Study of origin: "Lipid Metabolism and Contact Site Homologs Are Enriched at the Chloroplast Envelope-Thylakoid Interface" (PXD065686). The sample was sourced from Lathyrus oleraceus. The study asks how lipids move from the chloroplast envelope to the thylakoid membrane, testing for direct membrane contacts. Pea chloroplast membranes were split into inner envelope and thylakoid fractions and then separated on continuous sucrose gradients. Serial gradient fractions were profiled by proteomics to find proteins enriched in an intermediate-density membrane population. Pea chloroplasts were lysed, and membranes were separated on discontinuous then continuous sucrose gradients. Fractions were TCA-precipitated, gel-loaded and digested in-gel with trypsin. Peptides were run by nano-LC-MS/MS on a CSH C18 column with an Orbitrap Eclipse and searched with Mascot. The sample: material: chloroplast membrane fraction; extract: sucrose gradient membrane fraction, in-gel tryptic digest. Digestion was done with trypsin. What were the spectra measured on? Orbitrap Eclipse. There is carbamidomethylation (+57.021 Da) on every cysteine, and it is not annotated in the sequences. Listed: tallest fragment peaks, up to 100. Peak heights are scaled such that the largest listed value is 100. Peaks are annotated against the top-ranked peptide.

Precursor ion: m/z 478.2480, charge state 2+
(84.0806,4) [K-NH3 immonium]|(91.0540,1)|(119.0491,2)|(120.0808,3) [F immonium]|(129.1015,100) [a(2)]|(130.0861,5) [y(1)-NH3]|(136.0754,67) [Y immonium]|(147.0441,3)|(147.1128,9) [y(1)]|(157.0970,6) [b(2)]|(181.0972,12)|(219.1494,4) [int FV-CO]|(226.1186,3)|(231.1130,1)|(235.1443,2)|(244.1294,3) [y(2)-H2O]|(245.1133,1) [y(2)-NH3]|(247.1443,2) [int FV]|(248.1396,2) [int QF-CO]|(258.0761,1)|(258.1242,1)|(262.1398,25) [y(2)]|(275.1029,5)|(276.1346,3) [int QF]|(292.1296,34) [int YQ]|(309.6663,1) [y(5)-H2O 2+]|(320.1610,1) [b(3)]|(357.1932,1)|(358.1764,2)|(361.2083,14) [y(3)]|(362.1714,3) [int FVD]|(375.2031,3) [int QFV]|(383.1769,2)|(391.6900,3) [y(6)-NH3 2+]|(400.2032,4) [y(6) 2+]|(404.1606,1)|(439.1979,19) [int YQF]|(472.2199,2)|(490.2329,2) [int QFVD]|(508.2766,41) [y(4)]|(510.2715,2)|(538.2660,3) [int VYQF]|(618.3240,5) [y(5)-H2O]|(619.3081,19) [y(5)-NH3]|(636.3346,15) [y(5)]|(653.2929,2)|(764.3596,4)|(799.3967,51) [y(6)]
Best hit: GVYQFVDK
Estimated confidence: very high
Modified residues: none
Molecular formula: C45H66N10O13
Error: +0.4 ppm
Bond coverage: 6 of 7
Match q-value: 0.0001
Species: Pisum sativum
Order taken from the database: G1-V2